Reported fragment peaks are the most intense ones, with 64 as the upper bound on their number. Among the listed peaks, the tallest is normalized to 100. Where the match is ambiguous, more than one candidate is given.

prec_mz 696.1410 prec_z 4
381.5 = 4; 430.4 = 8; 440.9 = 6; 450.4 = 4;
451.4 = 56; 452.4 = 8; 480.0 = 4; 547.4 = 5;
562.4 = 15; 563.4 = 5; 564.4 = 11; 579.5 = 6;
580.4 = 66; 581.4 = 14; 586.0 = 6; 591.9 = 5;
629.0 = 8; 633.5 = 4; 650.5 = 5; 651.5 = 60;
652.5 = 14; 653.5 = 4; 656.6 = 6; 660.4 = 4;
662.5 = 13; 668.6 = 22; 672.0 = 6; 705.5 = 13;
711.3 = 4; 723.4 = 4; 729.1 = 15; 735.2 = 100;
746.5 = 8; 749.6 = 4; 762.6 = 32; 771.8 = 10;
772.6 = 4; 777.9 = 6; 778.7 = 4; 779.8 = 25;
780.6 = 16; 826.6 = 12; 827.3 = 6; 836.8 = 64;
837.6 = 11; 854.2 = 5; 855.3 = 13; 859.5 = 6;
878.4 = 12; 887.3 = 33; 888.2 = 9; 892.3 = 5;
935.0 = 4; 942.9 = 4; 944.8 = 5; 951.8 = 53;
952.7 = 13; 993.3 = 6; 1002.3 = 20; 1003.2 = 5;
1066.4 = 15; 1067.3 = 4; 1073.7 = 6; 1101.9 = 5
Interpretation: (+304.21)-LEAQLVDLRSELTETQAEK(+304.21)
Assignment confidence: confident
Modifications: an iTRAQ 8-plex tag on the N-terminus and an iTRAQ 8-plex tag on K19
Chemical formula: C106[13C]14H205N31[15N]2O41
Calculated monoisotopic mass: 2780.5381 Da
Precursor mass error: -1.2 ppm
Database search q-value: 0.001
Protein match: Golgi-associated PDZ and coiled-coil motif-containing protein (Gopc, A0A8I5ZTW6)
Fragment annotation: 451.4 [y1] | 452.4 [y1+i] | 547.4 [b2] | 562.4 [y2-H2O] | 580.4 [y2] | 581.4 [y2+i] | 633.5 [y3-H2O] | 651.5 [y3] | 652.5 [y3+i] | 672.0 [b9²⁺] | 746.5 [b4] | 779.8 [b11²⁺ or y4] | 836.8 [b12²⁺] | 855.3 [y12²⁺] | 859.5 [b5] | 887.3 [b13²⁺] | 951.8 [b14²⁺] | 1002.3 [b15²⁺] | 1066.4 [b16²⁺] | 1073.7 [b7] | 1101.9 [b17²⁺]

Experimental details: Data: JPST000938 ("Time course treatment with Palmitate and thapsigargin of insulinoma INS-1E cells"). Source species: Rattus rattus. Recorded for this sample: material: INS-1E insulinoma cells; strain: INS-1E. Digest: trypsin. Data were collected with CID fragmentation on LTQ Orbitrap Velos. Fragments were measured at unit resolution, so match them within 0.5 m/z.